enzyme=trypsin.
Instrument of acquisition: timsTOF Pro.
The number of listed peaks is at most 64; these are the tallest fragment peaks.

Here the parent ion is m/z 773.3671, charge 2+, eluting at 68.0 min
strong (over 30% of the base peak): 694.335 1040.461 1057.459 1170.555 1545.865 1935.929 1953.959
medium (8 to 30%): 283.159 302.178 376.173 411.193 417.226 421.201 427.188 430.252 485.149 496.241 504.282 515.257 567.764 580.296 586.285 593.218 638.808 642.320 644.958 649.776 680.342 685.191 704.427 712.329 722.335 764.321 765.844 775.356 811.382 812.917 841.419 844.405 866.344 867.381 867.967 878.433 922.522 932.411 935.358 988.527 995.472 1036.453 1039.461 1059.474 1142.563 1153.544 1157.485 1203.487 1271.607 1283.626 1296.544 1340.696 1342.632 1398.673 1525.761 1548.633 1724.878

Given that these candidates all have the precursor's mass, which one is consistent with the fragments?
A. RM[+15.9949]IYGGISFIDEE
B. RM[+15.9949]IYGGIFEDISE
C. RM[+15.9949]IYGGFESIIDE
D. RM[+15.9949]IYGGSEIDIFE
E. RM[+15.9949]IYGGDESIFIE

(C)

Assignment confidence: secure, 99%
Fragment matches: 376.173 -> y3, 417.226 -> b3, 580.296 -> b4, 694.335 -> b6, 421.201 -> b7 2+, 1057.459 -> b9, 1170.555 -> b10, 1283.626 -> b11, 642.320 -> b11 2+, 1398.673 -> b12, 1039.461 -> b9-H2O, 1040.461 -> b9-NH3, 1153.544 -> b10-NH3, 1142.563 -> a10